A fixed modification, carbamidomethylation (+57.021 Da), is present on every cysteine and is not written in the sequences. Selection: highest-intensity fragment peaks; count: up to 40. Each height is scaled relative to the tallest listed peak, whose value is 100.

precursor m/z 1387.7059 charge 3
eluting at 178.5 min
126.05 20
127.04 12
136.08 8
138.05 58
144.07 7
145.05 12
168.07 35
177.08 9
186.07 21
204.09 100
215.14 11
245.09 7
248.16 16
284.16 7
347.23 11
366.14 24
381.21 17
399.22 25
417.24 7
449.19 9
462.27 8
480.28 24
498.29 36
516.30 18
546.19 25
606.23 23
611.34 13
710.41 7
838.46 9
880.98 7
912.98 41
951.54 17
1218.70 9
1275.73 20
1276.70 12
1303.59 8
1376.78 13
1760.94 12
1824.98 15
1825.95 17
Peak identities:
  248.16 y2 +TK
  347.23 y3 +V
  611.34 y5 +TY
  710.41 y6 +V
  838.46 y7 +Q
  951.54 y8 +L
  1218.70 y11 +PAV
  1275.73 y12 +G
  1376.78 y13 +T
  1824.98 y17
  912.98 y17 2+
  215.14 b2 +TL
  417.24 b4 +TT
  516.30 b5 +V
  880.98 y17-CH4SO 2+
  399.22 b4-H2O
  498.29 b5-H2O
  449.19 PM[Oxidation]GF internal
  546.19 PDM[Oxidation]GE internal
  136.08 Y immonium
Proposed sequence: TLTTVPDM[Oxidation]GEPSLTLYTAMGQIPM[Oxidation]GFTGPAVLQVTYVTK
Reliability: about even
Runners-up: TLTTVPDMGEPSLTLYTAM[Oxidation]GQIPM[Oxidation]GFTGPAVLQVTYVTK (less likely)
Too few site-determining ions to place the modification firmly.
Source protein: Uncharacterized protein (DPMN_097920, A0A9D4LBC7)

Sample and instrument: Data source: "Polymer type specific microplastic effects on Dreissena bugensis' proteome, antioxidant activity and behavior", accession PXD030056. Species: Dreissena rostriformis bugensis. Recorded for this sample: material: digestive gland. Proteolysis: trypsin. Which instrument? Q Exactive HF-X.